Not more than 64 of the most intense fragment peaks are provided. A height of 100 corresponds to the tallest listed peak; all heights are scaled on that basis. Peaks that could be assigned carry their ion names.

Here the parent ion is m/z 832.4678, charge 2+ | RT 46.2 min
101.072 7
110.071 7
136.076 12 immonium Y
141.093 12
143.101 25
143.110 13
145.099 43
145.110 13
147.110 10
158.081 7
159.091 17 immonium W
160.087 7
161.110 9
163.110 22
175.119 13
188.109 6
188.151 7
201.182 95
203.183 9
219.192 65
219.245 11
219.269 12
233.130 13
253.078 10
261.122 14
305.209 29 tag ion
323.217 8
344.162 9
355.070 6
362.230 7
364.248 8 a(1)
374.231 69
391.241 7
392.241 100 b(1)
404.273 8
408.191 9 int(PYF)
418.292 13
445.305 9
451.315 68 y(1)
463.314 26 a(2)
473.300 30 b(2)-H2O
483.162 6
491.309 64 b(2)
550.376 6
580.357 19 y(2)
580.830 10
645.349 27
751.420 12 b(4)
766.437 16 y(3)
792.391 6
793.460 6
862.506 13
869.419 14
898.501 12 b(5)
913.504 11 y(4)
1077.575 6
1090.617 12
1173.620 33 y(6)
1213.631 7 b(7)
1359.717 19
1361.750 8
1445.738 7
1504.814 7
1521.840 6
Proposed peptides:
#1 (itraq8)-SVPYFWEK(itraq8) (99%)
Modifications: an iTRAQ 8-plex tag on the N-terminus and an iTRAQ 8-plex tag on K8
Calculated monoisotopic mass: 1662.9231 Da
Share of listed intensity explained: 40%
Organism: Penaeus vannamei
Residues whose order the peaks leave open: P3-Y4

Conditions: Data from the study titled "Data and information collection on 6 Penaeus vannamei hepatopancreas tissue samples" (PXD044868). Taxon: Penaeus vannamei. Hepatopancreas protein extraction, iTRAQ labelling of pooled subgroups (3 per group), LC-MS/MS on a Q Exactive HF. Sample conditions: material: hepatopancreas; treatment: white spot syndrome virus infection; time: 12 h post infection. Protease: trypsin. Run on Q Exactive HF.